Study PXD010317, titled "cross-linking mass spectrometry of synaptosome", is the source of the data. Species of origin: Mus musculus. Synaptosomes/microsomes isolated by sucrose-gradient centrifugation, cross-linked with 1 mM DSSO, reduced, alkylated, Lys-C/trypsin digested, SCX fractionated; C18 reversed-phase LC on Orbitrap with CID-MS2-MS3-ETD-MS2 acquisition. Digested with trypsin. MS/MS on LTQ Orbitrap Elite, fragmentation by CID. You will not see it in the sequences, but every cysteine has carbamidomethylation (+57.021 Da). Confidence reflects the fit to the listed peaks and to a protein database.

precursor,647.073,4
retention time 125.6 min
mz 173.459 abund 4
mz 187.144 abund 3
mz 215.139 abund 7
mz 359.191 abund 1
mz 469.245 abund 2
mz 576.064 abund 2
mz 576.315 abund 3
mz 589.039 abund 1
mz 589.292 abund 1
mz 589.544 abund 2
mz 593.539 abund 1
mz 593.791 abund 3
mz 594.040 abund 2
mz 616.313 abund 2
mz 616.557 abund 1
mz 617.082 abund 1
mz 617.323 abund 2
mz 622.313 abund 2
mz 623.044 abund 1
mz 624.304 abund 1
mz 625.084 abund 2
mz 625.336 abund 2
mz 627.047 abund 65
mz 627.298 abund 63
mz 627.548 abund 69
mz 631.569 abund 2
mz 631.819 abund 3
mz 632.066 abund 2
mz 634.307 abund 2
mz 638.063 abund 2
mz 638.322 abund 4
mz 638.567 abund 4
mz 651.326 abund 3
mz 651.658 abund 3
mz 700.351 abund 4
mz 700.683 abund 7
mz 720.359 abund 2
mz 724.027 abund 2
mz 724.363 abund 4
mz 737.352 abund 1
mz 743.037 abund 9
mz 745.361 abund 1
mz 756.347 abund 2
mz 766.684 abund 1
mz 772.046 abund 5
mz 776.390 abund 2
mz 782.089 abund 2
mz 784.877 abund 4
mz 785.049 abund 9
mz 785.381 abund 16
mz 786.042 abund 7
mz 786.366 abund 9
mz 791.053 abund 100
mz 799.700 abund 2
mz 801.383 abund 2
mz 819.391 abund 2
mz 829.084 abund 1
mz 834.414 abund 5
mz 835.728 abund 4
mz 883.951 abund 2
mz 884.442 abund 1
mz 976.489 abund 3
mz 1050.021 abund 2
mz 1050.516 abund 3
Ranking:
* TLGSGAFGQVVEATAHGLSHSQATMK	very likely, 90%
Modified residues: none; Calculated mass: 2584.2704 Da; Share of listed intensity explained: 38%; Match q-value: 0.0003; Protein match: Platelet-derived growth factor receptor beta (Pdgfrb, P05622); Protein positions: 604-629; Observed mass: 2584.263 Da; Order taken from the database: T1-L2, G8-Q9, A13-T14, A15-K26
Matched peaks: 791.053 -> y_24+++; 743.037 -> y_22+++; 215.139 -> b_2; 700.683 -> y_20+++ isotope; 772.046 -> y_23+++; 834.414 -> y_16++; 700.351 -> y_20+++; 724.363 -> y_21+++ isotope; 784.877 -> y_15++; 651.658 -> y_19+++ isotope; 187.144 -> a_2; 976.489 -> y_19++; 1050.516 -> y_20++ isotope; 651.326 -> y_19+++; 593.791 -> y_24++++ isotope; 594.040 -> y_24++++ 2nd isotope; 801.383 -> b_9-H2O; 1050.021 -> y_20++; 724.027 -> y_21+++; 634.307 -> y_12++; 469.245 -> b_6-H2O; 616.313 -> b_7-H2O; 720.359 -> y_14++; 883.951 -> y_17++; 819.391 -> b_9; 359.191 -> b_4; 593.539 -> y_24++++